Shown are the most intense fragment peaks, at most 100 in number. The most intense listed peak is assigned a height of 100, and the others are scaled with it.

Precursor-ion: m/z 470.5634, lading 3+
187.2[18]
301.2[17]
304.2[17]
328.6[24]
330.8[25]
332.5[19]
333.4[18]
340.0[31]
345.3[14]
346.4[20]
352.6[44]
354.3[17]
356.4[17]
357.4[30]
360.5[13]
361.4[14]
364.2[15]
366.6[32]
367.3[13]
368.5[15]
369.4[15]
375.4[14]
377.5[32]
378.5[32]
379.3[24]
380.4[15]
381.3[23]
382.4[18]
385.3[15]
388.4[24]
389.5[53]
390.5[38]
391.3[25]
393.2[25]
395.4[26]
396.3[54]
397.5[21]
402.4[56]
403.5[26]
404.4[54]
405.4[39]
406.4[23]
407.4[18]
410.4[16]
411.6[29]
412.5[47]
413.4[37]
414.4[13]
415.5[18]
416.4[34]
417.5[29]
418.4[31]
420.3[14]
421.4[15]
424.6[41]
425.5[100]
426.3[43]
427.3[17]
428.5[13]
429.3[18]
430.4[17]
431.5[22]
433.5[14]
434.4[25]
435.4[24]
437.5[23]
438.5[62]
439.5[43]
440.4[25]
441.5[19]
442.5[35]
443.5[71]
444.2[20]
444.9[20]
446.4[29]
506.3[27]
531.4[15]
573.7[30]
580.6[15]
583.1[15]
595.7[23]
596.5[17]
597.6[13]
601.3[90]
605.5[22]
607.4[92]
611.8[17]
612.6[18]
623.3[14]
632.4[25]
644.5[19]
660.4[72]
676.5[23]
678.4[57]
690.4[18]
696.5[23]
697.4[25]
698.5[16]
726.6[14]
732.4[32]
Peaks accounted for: 340.0 y6^2; 366.6 b6^2; 385.3 b3; 402.4 b7^2; 506.3 y4; 601.3 b5; 607.4 y5; 632.4 b11^2; 678.4 y6; 732.4 b6
Best candidate: IRDTDMATEMVK (very high)
Error: -0.5 ppm
Explained intensity: 16%
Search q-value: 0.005
Precursor neutral mass: 1408.668 Da

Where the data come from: Conditions of this sample: organism: Mus musculus gut microbiota; material: stool; treatment: 15N-labelled diet; mixture: labelled sample plus unlabelled day 0 reference. Proteolytic enzyme: trypsin. For these measurements the instrument was LTQ Orbitrap Elite and fragmentation was done by CID. Low-resolution MS/MS; allow 0.5 m/z on fragment masses.